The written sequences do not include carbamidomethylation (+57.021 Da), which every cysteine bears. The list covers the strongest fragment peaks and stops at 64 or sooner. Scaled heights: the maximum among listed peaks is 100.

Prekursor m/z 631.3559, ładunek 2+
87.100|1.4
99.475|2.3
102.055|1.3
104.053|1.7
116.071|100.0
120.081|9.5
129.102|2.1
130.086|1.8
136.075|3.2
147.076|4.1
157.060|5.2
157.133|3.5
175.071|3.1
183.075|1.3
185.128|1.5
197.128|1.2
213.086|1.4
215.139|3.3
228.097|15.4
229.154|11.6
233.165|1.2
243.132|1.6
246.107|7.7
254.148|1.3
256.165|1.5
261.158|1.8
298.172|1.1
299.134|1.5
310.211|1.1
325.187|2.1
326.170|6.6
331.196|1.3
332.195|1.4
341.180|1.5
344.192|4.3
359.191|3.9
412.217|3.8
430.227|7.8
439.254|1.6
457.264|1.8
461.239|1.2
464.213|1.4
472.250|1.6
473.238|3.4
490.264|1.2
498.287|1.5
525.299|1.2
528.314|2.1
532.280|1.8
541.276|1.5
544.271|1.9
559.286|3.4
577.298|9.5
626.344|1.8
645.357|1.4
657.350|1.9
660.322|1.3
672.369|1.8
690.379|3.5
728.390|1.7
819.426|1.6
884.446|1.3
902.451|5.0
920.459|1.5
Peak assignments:
m/z 116.071: y1
m/z 229.154: y2
m/z 175.071: b2
m/z 246.107: b3
m/z 359.191: b4
m/z 430.227: b5
m/z 577.298: b6
m/z 690.379: b7
m/z 819.426: b8
m/z 920.459: b9
m/z 157.060: b2-H2O
m/z 228.097: b3-H2O
m/z 341.180: b4-H2O
m/z 412.217: b5-H2O
m/z 559.286: b6-H2O
m/z 672.369: b7-H2O
m/z 902.451: b9-H2O
m/z 147.076: a2
m/z 331.196: a4
m/z 157.133: int AL-CO
m/z 185.128: int AL
m/z 197.128: int TL-H2O
m/z 215.139: int TL
m/z 233.165: int FL-CO
m/z 243.132: int LE
m/z 256.165: int ALA
m/z 261.158: int FL
m/z 332.195: int LAF
m/z 457.264: int LETL
m/z 461.239: int AFLE
m/z 102.055: imm E
m/z 120.081: imm F
What it could be:
1. SSALAFLETLLP | 99%
Mass error: +0.5 ppm; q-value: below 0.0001; Protein match: Transcription factor CBF/NF-Y/archaeal histone domain-containing protein (PHATRDRAFT_47041, B7G291); Location: 195-206; Organism: Phaeodactylum tricornutum; Measured neutral mass: 1260.697 Da

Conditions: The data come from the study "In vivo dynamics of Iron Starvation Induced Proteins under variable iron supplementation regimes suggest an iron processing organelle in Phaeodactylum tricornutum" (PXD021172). This one is from Phaeodactylum tricornutum. Experimental condition: material: cells. For digestion, trypsin was used. MS instrument: Q Exactive Plus.